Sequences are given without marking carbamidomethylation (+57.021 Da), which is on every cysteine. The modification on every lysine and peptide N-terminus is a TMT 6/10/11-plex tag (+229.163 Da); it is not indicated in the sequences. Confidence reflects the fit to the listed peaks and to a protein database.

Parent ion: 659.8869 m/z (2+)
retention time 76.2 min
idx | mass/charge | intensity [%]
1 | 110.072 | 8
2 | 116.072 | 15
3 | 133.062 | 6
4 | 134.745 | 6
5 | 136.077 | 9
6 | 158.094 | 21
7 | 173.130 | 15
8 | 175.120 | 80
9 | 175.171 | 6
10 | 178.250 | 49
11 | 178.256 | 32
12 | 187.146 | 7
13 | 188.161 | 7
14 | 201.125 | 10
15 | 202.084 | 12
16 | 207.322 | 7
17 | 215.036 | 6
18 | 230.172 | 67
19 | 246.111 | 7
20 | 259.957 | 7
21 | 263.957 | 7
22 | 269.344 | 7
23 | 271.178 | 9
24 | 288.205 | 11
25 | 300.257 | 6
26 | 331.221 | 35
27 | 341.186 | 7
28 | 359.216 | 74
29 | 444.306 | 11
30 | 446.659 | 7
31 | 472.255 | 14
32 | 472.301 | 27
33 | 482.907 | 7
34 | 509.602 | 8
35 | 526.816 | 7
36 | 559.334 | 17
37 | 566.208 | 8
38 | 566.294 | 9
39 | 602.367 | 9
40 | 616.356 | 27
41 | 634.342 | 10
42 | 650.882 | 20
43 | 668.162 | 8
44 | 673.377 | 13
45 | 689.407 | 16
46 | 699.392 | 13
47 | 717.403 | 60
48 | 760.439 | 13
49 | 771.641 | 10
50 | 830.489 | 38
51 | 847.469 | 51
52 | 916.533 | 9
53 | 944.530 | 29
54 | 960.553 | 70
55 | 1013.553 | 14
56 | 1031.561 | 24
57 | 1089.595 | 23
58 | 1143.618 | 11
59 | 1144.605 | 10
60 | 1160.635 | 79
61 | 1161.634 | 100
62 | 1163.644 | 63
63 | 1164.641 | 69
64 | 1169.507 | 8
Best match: EISGTINSLR - secure, 99%
Mods: only the fixed ones | Mass error: +10.4 ppm | Explained intensity: 56% | Bonds covered: 9 of 9 | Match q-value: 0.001 | Neutral mass: 1317.759 Da
Marked peaks: {"158.094": "y1-NH3", "173.130": "internal-IS-CO", "175.120": "y1", "201.125": "internal-IS", "202.084": "internal-NS", "230.172": "tag ion", "246.111": "internal-SGT", "271.178": "y2-NH3", "288.205": "y2", "331.221": "a1", "359.216": "b1", "444.306": "a2", "472.255": "y4-NH3", "472.301": "b2", "559.334": "b3", "602.367": "y5", "616.356": "b4", "650.882": "prec-H2O++", "689.407": "a5", "699.392": "b5-H2O", "717.403": "b5", "760.439": "y7", "830.489": "b6", "847.469": "y8", "916.533": "a7", "944.530": "b7", "960.553": "y9", "1013.553": "b8-H2O", "1031.561": "b8"}

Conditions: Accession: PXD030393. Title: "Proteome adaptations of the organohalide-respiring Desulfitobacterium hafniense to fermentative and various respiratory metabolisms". The specimen is from Desulfitobacterium hafniense DCB-2. The sample: strain: DCB-2; material: cells; extract: OFF-Gel peptide fraction; fraction: 08. Enzymatic digestion was performed using trypsin. The instrument was Orbitrap Fusion Lumos, and the fragmentation method was HCD.